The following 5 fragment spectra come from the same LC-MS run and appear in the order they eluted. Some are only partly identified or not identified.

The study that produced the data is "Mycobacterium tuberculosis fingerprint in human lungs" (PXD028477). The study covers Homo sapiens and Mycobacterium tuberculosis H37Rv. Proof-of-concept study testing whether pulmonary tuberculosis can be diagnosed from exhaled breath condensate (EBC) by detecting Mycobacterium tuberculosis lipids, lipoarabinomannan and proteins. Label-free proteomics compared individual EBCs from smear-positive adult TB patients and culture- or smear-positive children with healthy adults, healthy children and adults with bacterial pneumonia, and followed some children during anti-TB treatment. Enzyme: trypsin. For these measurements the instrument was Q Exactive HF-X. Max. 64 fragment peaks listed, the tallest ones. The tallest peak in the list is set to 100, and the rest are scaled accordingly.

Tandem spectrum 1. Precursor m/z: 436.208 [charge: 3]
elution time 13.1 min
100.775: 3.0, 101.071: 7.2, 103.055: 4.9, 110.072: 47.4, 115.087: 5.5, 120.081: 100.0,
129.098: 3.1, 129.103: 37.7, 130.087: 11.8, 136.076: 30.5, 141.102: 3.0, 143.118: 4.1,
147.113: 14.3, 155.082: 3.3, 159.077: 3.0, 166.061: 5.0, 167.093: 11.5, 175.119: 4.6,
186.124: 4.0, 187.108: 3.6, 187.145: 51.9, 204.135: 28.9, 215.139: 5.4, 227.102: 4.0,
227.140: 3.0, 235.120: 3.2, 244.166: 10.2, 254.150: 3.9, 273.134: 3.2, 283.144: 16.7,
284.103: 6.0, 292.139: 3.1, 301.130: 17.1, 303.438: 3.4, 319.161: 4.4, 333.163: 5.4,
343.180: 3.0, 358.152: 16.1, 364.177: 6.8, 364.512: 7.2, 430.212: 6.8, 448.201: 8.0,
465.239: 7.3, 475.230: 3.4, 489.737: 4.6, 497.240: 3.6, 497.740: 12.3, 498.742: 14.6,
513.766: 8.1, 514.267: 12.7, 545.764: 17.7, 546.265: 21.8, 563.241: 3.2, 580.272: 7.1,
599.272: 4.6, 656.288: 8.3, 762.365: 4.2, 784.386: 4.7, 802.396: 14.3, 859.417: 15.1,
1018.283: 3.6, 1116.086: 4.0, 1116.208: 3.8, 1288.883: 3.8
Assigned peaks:
- y(1), 147.113
- y(2), 204.135
- y(3), 319.161
- y(6), 762.365
- y(8)²⁺, 498.742
- y(9)²⁺, 580.272
- b(3), 448.201
- b(4)²⁺, 273.134
- b(6), 859.417
- b(6)²⁺, 430.212
- y(1)-H2O, 129.103
- y(1)-NH3, 130.087
- y(2)-H2O, 186.124
- y(2)-NH3, 187.108
- y(8)-H2O²⁺, 489.737
- b(5)-H2O, 656.288
- a(2), 283.144
- internal PE, 227.102
- internal HP, 235.120
- internal YH, 301.130
- immonium H, 110.072
- immonium F, 120.081
- immonium Y, 136.076
Sequences that fit: {"FYHPEK(cam)EDGK": "uncertain, 45%", "FYHPEKE(cam)DGK": "outside chance, 25%", "FYHPE(cam)KEDGK": "outside chance, 5%"}
Neutral mass: 1305.602 Da

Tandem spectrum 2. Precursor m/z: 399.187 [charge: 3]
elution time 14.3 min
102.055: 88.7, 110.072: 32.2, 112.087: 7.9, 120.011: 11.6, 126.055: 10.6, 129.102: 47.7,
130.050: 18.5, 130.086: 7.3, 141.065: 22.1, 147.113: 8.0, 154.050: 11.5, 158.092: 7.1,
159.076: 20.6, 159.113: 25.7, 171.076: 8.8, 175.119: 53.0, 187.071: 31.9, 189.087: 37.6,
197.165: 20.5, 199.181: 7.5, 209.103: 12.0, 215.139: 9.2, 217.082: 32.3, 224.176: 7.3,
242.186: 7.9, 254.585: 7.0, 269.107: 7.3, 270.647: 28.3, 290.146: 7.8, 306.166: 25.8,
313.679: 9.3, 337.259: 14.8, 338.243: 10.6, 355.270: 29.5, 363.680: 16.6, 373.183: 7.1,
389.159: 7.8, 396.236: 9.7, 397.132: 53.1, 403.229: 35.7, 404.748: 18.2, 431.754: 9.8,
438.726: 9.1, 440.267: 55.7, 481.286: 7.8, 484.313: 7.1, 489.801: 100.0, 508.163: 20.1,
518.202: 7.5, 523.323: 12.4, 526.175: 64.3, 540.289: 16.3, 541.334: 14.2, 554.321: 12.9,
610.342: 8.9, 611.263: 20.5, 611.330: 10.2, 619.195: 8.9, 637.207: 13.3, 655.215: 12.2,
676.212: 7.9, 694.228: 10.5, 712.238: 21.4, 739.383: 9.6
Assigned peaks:
- y(1), 175.119
- y(2), 397.132
- y(3), 526.175
- y(4), 655.215
- y(5), 712.238
- b(2), 242.186
- b(3), 355.270
- b(4), 484.313
- b(5), 541.334
- y(1)-NH3, 158.092
- y(3)-H2O, 508.163
- y(3)-H2O²⁺, 254.585
- y(4)-H2O, 637.207
- y(5)-H2O, 694.228
- b(2)-H2O, 224.176
- b(3)-H2O, 337.259
- b(3)-NH3, 338.243
- b(5)-H2O, 523.323
- immonium E, 102.055
- immonium R-NH3, 112.087
Sequences that fit: {"KLLEGEEC(cys)R": "probable, 90%"}
Matched intensity: 36%; Neutral mass: 1194.539 Da; Residues whose order the peaks leave open: K1-L2

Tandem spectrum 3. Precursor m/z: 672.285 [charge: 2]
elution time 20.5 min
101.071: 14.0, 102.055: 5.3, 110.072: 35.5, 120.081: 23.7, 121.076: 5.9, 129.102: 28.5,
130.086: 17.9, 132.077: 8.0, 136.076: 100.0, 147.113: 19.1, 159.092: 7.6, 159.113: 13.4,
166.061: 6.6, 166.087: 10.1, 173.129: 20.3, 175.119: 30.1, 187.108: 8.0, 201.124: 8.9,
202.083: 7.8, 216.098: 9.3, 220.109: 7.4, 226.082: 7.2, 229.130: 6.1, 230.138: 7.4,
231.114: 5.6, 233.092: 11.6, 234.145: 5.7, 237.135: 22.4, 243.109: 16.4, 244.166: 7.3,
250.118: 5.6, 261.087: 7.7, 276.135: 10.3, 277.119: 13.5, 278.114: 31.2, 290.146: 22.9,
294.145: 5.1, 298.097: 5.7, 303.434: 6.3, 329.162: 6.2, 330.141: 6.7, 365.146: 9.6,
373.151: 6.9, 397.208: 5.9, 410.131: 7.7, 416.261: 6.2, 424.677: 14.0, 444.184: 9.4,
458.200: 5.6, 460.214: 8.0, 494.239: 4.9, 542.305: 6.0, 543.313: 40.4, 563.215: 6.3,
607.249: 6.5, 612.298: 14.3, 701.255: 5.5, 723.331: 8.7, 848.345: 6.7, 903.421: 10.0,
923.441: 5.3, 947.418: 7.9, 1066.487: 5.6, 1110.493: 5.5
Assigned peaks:
- y(1), 166.087
- y(2), 294.145
- b(2), 278.114
- b(3), 365.146
- b(5), 607.249
- y(2)-H2O, 276.135
- y(2)-NH3, 277.119
- b(2)-NH3, 261.087
- a(2), 250.118
- internal NSQ, 330.141
- internal NSQN, 444.184
- internal SQNQ, 458.200
- immonium Q, 101.071
- immonium F, 120.081
- immonium Y, 136.076
Sequences that fit: {"YNSQNQSNNQF": "favoured, 80%"}
Neutral mass: 1342.555 Da

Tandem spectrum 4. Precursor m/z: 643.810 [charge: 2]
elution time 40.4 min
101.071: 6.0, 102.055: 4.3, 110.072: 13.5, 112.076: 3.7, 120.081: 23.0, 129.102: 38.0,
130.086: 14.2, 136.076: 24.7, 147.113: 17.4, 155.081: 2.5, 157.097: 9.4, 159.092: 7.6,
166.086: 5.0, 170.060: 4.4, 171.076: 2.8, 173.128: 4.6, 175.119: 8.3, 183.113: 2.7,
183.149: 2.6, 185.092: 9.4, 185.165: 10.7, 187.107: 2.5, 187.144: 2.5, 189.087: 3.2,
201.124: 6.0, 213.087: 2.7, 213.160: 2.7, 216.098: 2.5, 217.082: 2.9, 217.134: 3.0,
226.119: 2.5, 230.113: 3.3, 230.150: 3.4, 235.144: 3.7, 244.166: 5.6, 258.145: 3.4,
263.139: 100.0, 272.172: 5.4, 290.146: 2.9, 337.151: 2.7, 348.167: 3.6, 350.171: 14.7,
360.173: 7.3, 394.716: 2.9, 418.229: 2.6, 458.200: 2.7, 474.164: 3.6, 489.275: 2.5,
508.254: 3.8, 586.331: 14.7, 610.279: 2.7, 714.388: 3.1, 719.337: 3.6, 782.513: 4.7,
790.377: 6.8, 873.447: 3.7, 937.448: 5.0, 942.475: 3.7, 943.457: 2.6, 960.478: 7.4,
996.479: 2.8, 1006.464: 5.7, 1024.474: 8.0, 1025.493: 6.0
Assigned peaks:
- y(1), 166.086
- y(2), 263.139
- y(3), 350.171
- b(6), 719.337
- b(6)²⁺, 360.173
- b(7), 790.377
- b(8), 937.448
- b(9), 1024.474
- b(8)-CH4SO, 873.447
- b(9)-CH4SO, 960.478
- b(9)-H2O, 1006.464
- a(9), 996.479
- immonium E, 102.055
- immonium F, 120.081
Sequences that fit: {"KVETNM(ox)AFSPF": "secure, 99%"}
Matched intensity: 39%; From protein: Plasma protease C1 inhibitor (SERPING1, P05155); Neutral mass: 1285.605 Da; Residues whose order the peaks leave open: K1-M6

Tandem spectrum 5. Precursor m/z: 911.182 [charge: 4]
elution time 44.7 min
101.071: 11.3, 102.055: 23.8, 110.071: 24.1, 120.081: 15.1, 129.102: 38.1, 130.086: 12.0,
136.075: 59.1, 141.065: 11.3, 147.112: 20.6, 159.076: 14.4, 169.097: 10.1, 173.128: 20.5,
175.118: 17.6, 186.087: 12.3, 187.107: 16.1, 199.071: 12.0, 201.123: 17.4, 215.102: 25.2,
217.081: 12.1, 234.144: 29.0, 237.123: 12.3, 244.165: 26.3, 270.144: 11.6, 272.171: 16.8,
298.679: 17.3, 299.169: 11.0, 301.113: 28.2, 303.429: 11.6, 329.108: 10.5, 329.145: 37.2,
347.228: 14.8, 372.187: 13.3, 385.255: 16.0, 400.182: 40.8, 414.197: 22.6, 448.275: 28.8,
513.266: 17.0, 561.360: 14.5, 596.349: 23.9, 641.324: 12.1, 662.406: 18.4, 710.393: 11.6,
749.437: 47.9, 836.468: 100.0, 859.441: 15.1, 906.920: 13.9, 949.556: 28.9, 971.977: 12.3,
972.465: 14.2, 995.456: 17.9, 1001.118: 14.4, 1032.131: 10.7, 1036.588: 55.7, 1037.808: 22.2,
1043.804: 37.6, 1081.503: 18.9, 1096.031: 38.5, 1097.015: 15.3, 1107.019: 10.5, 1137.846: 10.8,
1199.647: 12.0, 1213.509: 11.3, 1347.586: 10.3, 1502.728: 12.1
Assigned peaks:
- y(1), 147.112
- y(2), 234.144
- y(3), 347.228
- y(4), 448.275
- y(5), 561.360
- y(6), 662.406
- y(7), 749.437
- y(8), 836.468
- y(9), 949.556
- y(10), 1036.588
- y(11), 1199.647
- y(16)²⁺, 859.441
- y(20)²⁺, 1107.019
- y(28)³⁺, 1001.118
- y(29)³⁺, 1043.804
- y(30)³⁺, 1081.503
- b(2), 215.102
- b(3), 329.145
- b(4), 400.182
- b(5), 513.266
- b(6), 641.324
- y(1)-H2O, 129.102
- y(1)-NH3, 130.086
- y(18)-H2O²⁺, 971.977
- y(18)-NH3²⁺, 972.465
- b(23)-NH3²⁺, 1213.509
- a(2), 187.107
- a(4), 372.187
- precursor-NH3⁴⁺, 906.920
- internal VT-CO, 173.128
- internal NA, 186.087
- internal ES-H2O, 199.071
- internal VT, 201.123
- internal ES, 217.081
- internal NAL, 299.169
- internal DNA, 301.113
- internal DNAL, 414.197
- immonium Q, 101.071
- immonium E, 102.055
- immonium Y, 136.075
Sequences that fit: {"VDNALQSGNSQESVTEQDSKDSTYSLSSTLTLSK with a sodium ion in place of a proton (+21.982 Da) (unlocalised)": "probable, 90%"}
Neutral mass: 3640.699 Da